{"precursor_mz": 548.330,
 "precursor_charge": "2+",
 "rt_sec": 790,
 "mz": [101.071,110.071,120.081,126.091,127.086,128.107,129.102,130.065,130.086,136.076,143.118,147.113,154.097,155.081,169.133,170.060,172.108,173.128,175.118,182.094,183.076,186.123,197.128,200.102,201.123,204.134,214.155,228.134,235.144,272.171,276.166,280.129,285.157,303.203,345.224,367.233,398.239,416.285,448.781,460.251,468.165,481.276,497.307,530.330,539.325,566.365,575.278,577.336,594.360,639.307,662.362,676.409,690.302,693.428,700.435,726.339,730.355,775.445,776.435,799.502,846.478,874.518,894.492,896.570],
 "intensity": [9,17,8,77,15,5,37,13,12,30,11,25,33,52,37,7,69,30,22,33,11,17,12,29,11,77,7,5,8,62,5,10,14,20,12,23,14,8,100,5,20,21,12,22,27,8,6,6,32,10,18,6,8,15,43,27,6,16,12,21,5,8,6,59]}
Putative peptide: QAPVK(+42.01)NLVGK - confident
Mods: acetylation on K5
Share of listed intensity explained: 64%
Bonds covered: 8 of 9
Protein match: Phosphoserine aminotransferase (serC, Q9F2Y1)
Residues whose order the peaks leave open: Q1-A2
Assignments: y1+ 147.113 | y2+ 204.134 | y3+ 303.203 | y4+ 416.285 | y5+ 530.330 | y6+ 700.435 | y7+ 799.502 | y8++ 448.781 | b2+ 200.102 | y1-H2O+ 129.102 | y1-NH3+ 130.086 | y2-H2O+ 186.123 | b2-H2O+ 182.094 | b2-NH3+ 183.076 | b3-NH3+ 280.129 | b6-H2O+ 662.362 | b7-H2O+ 775.445 | b7-NH3+ 776.435 | b8-H2O+ 874.518 | a1+ 101.071 | a2+ 172.108 | prec-H2O++ 539.325 | int. PV-CO 169.133 | int. PV 197.128 | int. NL 228.134 | int. K(+42.01)N 285.157 | int. PVK(+42.01) 367.233 | int. K(+42.01)NL 398.239 | int. PVK(+42.01)N 481.276 | int. VK(+42.01)NL 497.307 | int. PVK(+42.01)NL 594.360 | int. PVK(+42.01)NLV 693.428 | K(ac)-NH3 immonium 126.091 | K(ac) immonium 143.118

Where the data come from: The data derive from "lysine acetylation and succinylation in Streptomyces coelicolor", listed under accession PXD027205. Sampled organism(s): Streptomyces coelicolor. Mycelium from TSB with 50 mM glucose was lysed in urea buffer with deacetylase inhibitors, TCA-precipitated and trypsin-digested. Acetyl- or succinyl-lysine peptides were enriched with antibody beads and run by nanoLC-MS/MS, data-dependent top 20, on a Q Exactive Orbitrap. The sample: strain: M145; material: mycelium cells; medium: TSB with 50 mM glucose; time: log phase, 2 days. The protease here was trypsin. Instrument: Q Exactive HF-X, HCD.